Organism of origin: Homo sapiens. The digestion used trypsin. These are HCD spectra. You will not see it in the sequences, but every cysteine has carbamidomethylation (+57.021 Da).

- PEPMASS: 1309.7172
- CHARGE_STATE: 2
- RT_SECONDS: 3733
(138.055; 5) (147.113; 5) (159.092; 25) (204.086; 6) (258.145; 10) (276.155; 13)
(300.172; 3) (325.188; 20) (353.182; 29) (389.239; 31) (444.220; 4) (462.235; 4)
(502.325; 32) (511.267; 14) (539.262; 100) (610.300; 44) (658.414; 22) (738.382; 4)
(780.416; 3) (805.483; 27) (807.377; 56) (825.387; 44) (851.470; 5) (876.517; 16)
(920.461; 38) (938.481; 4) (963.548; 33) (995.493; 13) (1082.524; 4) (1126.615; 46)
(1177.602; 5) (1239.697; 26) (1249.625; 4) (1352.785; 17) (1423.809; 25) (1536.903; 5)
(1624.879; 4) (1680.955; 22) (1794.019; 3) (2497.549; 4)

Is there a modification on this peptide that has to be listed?
Yes, report cyclisation to pyroglutamate on the N-terminus.

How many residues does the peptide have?
25 amino acid residues.

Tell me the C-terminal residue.
Lysine (K).

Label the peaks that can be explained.
y1+ +K (147.113) | y2+ +E (276.155) | y3+ +I (389.239) | y4+ +I (502.325) | y6+ +GV (658.414) | y7+ +F (805.483) | y8+ +A (876.517) | y9+ +S (963.548) | y10+ +Y (1126.615) | y11+ +L (1239.697) | y12+ +L (1352.785) | y13+ +A (1423.809) | y14+ +L (1536.903) | y16+ +GS (1680.955) | b4+ (353.182) | b5+ +W (539.262) | b6+ +A (610.300) | b8+ +NT (825.387) | b9+ +L (938.481) | b10+ +G (995.493) | b11+ +S (1082.524) | y2-H2O+ (258.145) | b8-H2O+ (807.377) | b9-H2O+ (920.461) | b12-H2O+ (1177.602) | b13-NH3+ (1249.625) | a4+ (325.188) | a5+ (511.267) | internal LW (300.172) | W immonium (159.092)

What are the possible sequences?
(pyro)-QGALWANTLGSLALLYSAFGVIIEK [near certain, 99%]

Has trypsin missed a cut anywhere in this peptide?
None present.

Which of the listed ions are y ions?
y1, y2, y3, y4, y6, y7, y8, y9, y10, y11, y12, y13, y14 and y16.

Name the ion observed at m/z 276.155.
The peak at m/z 276.155 belongs to y2+, i.e. the last 2 residues (EK), charge 1+.